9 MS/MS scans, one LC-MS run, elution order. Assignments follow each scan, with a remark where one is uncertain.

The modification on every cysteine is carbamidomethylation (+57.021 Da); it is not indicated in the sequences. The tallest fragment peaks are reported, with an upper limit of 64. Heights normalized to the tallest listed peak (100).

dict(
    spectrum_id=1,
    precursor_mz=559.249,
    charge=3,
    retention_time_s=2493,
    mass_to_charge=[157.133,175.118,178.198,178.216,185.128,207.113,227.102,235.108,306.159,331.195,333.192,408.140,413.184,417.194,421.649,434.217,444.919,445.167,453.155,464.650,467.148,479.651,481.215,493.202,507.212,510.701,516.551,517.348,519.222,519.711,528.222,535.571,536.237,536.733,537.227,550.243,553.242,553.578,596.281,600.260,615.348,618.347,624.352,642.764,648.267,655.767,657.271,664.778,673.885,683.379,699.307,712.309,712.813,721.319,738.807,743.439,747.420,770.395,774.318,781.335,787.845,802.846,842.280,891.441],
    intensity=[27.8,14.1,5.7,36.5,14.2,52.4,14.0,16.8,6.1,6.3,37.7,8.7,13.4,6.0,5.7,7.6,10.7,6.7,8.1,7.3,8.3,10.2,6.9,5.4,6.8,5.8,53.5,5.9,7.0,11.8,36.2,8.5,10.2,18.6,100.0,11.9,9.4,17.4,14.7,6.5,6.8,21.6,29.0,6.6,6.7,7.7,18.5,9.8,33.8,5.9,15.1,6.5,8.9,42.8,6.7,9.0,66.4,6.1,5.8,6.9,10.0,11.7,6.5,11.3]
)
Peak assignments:
- a2, 207.113
- b2, 235.108
- y11+++, 481.215
- y4, 517.348
- y12+++, 535.571
- precursor-H2O+++, 553.242
- precursor-NH3+++, 553.578
- y9++, 600.260
- y10-H2O++, 655.767
- y10++, 664.778
- y11-H2O++, 712.309
- y11-NH3++, 712.813
- y11++, 721.319
- y6, 743.439
- y12++, 802.846
Assignment: AYLEEECPETLRK, carrying a calcium ion in place of two protons (+37.947 Da) at an undetermined site, highly likely

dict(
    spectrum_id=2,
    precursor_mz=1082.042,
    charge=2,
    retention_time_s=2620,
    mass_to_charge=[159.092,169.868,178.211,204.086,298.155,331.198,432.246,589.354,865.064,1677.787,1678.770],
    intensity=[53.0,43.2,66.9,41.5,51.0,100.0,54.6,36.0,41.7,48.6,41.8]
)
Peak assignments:
- imm(W), 159.092
- y3, 331.198
- y4, 432.246
- y17, 1677.787
Assignment: VAWKADGNSVNTGVETTTPSK as its M+1 isotope, about even

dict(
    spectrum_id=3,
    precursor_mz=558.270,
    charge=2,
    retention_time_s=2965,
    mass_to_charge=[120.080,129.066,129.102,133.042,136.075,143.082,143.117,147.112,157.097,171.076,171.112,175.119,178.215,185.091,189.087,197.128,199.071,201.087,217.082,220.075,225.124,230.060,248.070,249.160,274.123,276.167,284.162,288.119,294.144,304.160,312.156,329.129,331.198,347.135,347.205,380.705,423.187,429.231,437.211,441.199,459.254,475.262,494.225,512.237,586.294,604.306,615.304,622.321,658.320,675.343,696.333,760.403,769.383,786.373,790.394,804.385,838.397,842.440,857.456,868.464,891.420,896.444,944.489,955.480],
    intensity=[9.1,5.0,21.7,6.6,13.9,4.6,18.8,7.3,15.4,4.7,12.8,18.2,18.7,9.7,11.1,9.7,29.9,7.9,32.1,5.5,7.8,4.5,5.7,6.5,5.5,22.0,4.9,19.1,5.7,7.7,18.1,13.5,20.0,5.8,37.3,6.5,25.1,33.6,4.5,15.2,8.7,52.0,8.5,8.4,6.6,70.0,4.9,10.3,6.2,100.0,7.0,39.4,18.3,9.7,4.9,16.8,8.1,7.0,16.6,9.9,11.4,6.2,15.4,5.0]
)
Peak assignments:
- y1, 175.119
- int(SE-CO), 189.087
- a2, 197.128
- int(SE-H2O), 199.071
- int(EA), 201.087
- int(SE), 217.082
- b2, 225.124
- y2, 276.167
- a3, 284.162
- int(SEA), 288.119
- b3-H2O, 294.144
- b3, 312.156
- y3, 347.205
- b4-H2O, 423.187
- y8-H2O++, 437.211
- b4, 441.199
- y4, 475.262
- b5-H2O, 494.225
- b5, 512.237
- y5-H2O, 586.294
- y5, 604.306
- y6-NH3, 658.320
- y6, 675.343
- y7-H2O, 786.373
- y7, 804.385
- y8, 891.420
Assignment: [Glu->pyro-Glu]-ELSEAEQATR, more likely than not

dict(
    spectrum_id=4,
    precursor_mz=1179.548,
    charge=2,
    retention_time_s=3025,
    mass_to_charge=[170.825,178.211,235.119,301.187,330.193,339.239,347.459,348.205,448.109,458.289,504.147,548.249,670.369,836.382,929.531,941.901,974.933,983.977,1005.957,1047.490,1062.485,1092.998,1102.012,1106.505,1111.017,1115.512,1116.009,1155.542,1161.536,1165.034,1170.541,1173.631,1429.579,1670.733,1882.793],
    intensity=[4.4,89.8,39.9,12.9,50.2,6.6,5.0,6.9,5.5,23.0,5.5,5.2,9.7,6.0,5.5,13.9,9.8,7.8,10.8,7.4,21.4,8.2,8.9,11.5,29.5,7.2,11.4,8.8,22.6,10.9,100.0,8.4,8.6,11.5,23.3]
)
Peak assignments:
- b2, 235.119
- y3, 301.187
- b3-H2O, 330.193
- int(PLK), 339.239
- b3, 348.205
- b4-H2O, 458.289
- y5, 548.249
- b6-H2O, 670.369
- b8, 929.531
- y17++, 941.901
- y18++, 1005.957
- y19++, 1062.485
- y20-H2O++, 1102.012
- b20++, 1106.505
- y20++, 1111.017
- precursor-H2O++, 1170.541
- b10, 1173.631
- y13, 1429.579
- y15, 1670.733
- y17, 1882.793
Assignment: HPLKPDIQPFPQSASESCPGK + a calcium ion in place of two protons (+37.947 Da) (site open), highly likely

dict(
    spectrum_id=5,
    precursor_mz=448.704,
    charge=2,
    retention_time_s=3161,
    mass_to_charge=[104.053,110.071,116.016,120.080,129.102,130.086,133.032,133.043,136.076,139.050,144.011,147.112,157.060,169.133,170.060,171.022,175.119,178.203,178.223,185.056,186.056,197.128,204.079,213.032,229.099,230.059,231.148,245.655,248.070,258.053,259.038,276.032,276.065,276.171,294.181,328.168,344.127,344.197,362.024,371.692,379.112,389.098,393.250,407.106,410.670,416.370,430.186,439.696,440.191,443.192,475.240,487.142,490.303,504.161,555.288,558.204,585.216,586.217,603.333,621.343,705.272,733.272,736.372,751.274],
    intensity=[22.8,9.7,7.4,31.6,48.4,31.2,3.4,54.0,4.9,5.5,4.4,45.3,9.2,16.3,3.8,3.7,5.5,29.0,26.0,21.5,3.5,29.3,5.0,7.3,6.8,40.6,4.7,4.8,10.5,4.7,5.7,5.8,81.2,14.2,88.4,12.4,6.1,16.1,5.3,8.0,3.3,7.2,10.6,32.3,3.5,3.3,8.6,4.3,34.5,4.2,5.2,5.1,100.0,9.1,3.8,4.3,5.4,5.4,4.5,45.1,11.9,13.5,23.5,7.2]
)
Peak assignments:
- imm(M), 104.053
- imm(F), 120.080
- y1-H2O, 129.102
- y1-NH3, 130.086
- a1, 133.043
- y1, 147.112
- int(PV-CO), 169.133
- int(PV), 197.128
- int(MP), 229.099
- y4++, 245.655
- a2, 248.070
- b2-H2O, 258.053
- b2, 276.065
- y2-H2O, 276.171
- y2, 294.181
- int(MPV), 328.168
- int(DMP), 344.127
- int(PVF), 344.197
- a3, 379.112
- b3-H2O, 389.098
- y3, 393.250
- b3, 407.106
- precursor-H2O++, 439.696
- precursor-NH3++, 440.191
- int(MPVF), 475.240
- y4, 490.303
- b4, 504.161
- b5-H2O, 585.216
- y5, 621.343
- y6, 736.372
Assignment: CDMPVFK, almost certain

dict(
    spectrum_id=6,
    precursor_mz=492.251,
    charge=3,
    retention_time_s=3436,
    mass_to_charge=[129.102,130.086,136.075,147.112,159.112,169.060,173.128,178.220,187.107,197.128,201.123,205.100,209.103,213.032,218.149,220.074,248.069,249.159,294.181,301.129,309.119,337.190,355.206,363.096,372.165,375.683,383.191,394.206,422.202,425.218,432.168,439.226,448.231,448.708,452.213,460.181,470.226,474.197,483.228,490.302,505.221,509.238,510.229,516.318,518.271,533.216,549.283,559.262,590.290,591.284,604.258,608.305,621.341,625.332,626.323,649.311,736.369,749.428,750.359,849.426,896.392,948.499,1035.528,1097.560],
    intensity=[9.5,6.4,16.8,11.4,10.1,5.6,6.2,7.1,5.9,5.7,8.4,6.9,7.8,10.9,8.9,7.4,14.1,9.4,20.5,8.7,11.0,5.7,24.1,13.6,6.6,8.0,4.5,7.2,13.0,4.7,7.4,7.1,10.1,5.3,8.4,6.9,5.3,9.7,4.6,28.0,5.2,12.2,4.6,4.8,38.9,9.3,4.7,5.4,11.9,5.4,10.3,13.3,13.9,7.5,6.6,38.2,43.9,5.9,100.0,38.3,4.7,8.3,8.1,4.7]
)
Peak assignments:
- y1-H2O, 129.102
- y1-NH3, 130.086
- imm(Y), 136.075
- y1, 147.112
- int(SV-CO), 159.112
- b2, 169.060
- int(SV), 187.107
- y2-NH3, 201.123
- int(HA), 209.103
- y2, 218.149
- int(YH), 301.129
- b4-H2O, 309.119
- y3, 355.206
- int(YHA), 372.165
- y6++, 375.683
- int(Q[Ammonia-loss]GTL), 383.191
- b5-H2O, 422.202
- y7++, 425.218
- int(MYH), 432.168
- b6-H2O, 509.238
- y4, 518.271
- int(TMYH), 533.216
- b7-H2O, 608.305
- y11++, 625.332
- y5, 649.311
- y6, 750.359
- y7, 849.426
- y8, 948.499
- y9, 1035.528
Assignment: GQ[Ammonia-loss]GTLSVVTMYHAK, more likely than not

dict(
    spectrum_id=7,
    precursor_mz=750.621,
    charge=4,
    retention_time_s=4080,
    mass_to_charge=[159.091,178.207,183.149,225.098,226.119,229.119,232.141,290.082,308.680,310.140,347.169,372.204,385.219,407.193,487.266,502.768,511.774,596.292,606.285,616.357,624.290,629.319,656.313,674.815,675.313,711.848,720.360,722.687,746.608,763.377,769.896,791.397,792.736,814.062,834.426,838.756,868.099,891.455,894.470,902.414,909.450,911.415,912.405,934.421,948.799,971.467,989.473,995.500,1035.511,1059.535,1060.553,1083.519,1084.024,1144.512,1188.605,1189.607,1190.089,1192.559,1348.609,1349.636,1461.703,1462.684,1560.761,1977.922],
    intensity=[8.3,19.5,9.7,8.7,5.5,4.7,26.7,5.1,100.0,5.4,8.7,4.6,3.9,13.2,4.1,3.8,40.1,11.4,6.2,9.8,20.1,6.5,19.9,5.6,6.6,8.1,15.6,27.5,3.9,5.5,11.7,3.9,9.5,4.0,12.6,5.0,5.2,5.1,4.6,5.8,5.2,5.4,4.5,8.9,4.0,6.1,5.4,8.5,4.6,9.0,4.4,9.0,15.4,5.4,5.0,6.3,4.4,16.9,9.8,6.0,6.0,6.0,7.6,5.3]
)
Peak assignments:
- imm(W), 159.091
- int(SH), 225.098
- int(PQ), 226.119
- int(DI), 229.119
- y2, 232.141
- int(CE), 290.082
- y5++, 308.680
- int(PPD), 310.140
- y3, 347.169
- int(DIR), 385.219
- int(PPPD), 407.193
- y9-H2O++, 502.768
- y9++, 511.774
- a6, 596.292
- b6-H2O, 606.285
- y5, 616.357
- b6, 624.290
- y11++, 656.313
- b12++, 674.815
- b12++ iso1, 675.313
- y12-NH3++, 711.848
- y12++, 720.360
- y18+++, 722.687
- y13++, 769.896
- y20+++, 792.736
- b8, 834.426
- b17++, 989.473
- b10, 1059.535
- y18++, 1083.519
- y18++ iso1, 1084.024
- y20++, 1188.605
- b21++, 1192.559
- b12, 1348.609
- b13, 1461.703
- b14, 1560.761
- b17, 1977.922
Assignment: GVGWSHPLPQCEIVKCEPPPDIRN[Deamidated]GR, highly likely

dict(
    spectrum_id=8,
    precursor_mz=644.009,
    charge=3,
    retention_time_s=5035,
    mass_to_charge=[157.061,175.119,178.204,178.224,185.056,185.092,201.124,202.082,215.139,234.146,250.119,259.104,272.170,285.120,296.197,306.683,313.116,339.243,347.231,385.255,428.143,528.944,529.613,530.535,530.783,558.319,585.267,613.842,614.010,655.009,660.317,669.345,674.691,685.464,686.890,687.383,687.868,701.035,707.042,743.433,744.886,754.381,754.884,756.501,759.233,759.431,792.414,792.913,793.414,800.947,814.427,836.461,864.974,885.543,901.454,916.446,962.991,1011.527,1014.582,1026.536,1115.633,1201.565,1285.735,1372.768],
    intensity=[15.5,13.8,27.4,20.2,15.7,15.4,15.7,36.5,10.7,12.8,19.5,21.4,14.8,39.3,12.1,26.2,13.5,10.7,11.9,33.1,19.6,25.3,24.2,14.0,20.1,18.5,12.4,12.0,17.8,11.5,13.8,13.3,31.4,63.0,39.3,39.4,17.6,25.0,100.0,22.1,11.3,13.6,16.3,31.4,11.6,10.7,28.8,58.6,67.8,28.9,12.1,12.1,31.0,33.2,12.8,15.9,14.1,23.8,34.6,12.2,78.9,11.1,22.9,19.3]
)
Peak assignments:
- b2-NH3, 185.056
- b2, 202.082
- y2, 234.146
- b3, 259.104
- b4-NH3, 313.116
- int(PLK), 339.243
- y3, 347.231
- b5-NH3, 428.143
- y10++, 558.319
- y6, 685.464
- y13++, 686.890
- y14++, 743.433
- y7, 756.501
- y15++, 800.947
- y16++, 836.461
- y17++, 864.974
- y8, 885.543
- b10, 916.446
- y9, 1014.582
- y10, 1115.633
- y12, 1285.735
- y13, 1372.768
Assignment: SNGADLSGITEEAPLKLSK, almost certain

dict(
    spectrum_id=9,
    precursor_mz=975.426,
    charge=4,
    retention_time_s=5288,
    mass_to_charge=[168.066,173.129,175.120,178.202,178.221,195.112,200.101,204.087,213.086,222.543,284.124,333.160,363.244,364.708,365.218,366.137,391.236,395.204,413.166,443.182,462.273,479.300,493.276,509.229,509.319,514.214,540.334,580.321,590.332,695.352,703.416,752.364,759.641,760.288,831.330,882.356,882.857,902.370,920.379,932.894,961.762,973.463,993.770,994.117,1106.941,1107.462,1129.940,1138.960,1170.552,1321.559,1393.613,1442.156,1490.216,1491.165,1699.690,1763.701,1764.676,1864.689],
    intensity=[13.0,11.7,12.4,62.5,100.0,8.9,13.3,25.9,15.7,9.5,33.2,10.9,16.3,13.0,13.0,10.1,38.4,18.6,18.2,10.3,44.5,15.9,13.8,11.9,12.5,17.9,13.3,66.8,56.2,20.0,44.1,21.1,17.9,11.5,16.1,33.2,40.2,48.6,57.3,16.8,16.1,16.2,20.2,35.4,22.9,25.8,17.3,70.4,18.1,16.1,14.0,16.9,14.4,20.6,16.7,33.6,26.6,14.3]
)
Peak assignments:
- y1, 175.120
- int(PDA), 284.124
- int(PPVA), 365.218
- int(PPPV), 391.236
- y3, 395.204
- int(PDAE), 413.166
- int(PPPVA), 462.273
- int(PPVAQ), 493.276
- int(PDAET), 514.214
- y5, 580.321
- int(PPPVAQ), 590.332
- y6, 695.352
- y7, 752.364
- y20+++, 759.641
- b8-H2O, 760.288
- b9-H2O, 831.330
- y15++, 882.356
- y15++ iso1, 882.857
- b10-H2O, 902.370
- b10, 920.379
- y27+++, 993.770
- y20++, 1138.960
- y15, 1763.701
Assignment: CSGTEGSVAAPPPVAQLPDAETPSEEDCM[Oxidation]FGN[Deamidated]GKGYR, highly likely
Protein match: Plasminogen (PLG, P12545)

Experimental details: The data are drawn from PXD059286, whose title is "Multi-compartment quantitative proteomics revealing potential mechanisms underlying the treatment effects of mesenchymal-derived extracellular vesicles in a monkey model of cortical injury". The sample material stems from Macaca mulatta. Conditions of this sample: material: depleted plasma; health: cortical injury of primary motor cortex; time: 14 days after injury (before second infusion). The sample was digested using trypsin. The peptide ions were fragmented by HCD; the mass spectrometer was Orbitrap Fusion Lumos.